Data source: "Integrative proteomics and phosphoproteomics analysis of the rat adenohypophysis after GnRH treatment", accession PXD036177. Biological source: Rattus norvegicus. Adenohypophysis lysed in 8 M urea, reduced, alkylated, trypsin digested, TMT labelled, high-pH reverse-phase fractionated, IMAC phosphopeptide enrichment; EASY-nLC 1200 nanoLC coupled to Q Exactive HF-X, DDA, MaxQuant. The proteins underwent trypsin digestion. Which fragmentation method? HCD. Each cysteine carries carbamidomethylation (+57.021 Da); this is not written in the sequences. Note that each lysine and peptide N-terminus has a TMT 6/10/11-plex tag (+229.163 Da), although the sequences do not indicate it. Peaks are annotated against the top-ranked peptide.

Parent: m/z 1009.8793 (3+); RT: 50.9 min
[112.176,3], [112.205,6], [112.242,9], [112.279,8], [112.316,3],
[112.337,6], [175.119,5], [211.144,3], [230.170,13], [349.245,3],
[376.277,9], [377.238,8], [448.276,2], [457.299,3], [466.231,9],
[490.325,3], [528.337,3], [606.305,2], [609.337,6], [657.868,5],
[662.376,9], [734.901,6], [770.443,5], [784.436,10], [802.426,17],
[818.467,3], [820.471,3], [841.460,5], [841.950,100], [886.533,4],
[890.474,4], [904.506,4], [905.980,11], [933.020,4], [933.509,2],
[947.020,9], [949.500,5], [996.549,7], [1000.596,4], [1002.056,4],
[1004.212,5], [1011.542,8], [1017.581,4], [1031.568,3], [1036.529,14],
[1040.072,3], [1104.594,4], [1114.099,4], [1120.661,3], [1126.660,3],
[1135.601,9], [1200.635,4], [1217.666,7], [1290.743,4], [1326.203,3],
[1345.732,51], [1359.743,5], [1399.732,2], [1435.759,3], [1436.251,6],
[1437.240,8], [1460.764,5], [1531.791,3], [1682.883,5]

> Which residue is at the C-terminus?
Arginine, i.e. R.

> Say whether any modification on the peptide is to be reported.
Negative.

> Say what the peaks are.
  175.119 y1 +R
  606.305 y5
  802.426 y7 +PV
  949.500 y8 +F
  1036.529 y9 +S
  1135.601 y10 +V
  1345.732 y12 +PI
  1460.764 y13 +D
  905.980 y17++
  1326.203 y25++
  377.238 b1 +F
  448.276 b2 +A
  1217.666 b9
  609.337 b9++
  657.868 b10++ +P
  734.901 b12++ +PG
  784.436 b13++ +V
  1682.883 b14 +D
  841.950 b14++
  890.474 b15++ +P
  947.020 b16++ +I
  996.549 b17++ +V
  1040.072 b18++ +S
  886.533 b6-NH3
  1200.635 b9-NH3
  1104.594 b19-H2O++
  349.245 a1
  1004.212 parent-NH3+++
  211.144 internal LP
  466.231 internal PPGVD
  230.170 tag ion

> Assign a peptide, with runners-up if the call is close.
1) FASVRLPGCPPGVDPIVSFPVALSCR (prob. 99%)